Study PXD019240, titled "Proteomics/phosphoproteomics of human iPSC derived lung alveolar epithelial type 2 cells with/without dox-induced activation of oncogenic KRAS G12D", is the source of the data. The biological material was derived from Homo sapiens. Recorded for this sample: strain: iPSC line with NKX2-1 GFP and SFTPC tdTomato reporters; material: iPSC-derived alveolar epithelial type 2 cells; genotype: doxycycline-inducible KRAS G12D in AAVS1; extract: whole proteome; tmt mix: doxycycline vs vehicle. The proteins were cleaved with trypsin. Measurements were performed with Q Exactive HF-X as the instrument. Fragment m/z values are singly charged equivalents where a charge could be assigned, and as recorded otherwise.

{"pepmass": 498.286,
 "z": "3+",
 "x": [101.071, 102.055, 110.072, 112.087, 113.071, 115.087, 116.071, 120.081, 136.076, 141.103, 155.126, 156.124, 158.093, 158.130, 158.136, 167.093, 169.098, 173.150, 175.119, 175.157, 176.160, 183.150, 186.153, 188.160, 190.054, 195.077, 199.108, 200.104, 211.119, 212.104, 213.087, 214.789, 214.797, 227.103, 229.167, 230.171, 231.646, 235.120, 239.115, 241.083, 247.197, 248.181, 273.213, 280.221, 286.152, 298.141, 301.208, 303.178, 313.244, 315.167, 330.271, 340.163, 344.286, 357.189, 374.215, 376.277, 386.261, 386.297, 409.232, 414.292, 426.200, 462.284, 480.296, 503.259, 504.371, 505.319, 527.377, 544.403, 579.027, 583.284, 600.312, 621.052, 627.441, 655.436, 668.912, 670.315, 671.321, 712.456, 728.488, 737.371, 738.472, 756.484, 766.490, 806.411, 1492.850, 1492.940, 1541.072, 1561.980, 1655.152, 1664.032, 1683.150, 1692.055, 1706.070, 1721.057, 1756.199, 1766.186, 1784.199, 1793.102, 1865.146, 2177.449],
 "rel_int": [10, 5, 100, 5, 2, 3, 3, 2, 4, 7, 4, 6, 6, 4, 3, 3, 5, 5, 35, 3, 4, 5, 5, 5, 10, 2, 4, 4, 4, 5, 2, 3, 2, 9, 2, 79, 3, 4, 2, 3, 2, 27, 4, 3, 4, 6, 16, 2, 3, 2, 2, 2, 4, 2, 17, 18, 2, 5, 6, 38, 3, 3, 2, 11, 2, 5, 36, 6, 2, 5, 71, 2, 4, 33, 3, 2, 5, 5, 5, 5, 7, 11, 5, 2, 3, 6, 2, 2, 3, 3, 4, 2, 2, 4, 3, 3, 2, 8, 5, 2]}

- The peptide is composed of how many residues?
  It has 11 residues.

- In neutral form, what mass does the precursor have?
  1491.836 Da, where the mass equals 3 times (m/z − 1.00728).

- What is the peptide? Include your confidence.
  [TMT6plex]-ALLQTHPEAQR
Conf.: secure

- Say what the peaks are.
  101.071 imm. Q, 102.055 imm. E, 110.072 imm. H, 112.087 imm. R-NH3, 158.093 y1-NH3, 175.119 y1, 199.108 int. PE-CO, 200.104 int. AQ, 211.119 int. TH-CO, 227.103 int. PE, 230.171 intact tag, 235.120 int. HP, 239.115 int. TH, 273.213 a1, 286.152 y2-NH3, 298.141 int. PEA, 301.208 b1, 303.178 y2, 357.189 y3-NH3, 374.215 y3, 386.297 a2, 414.292 b2, 426.200 int. PEAQ, 503.259 y4, 527.377 b3, 583.284 y5-NH3, 600.312 y5, 627.441 a4, 655.436 b4, 728.488 a5, 737.371 y6, 738.472 b5-H2O, 756.484 b5, 1492.850 precursor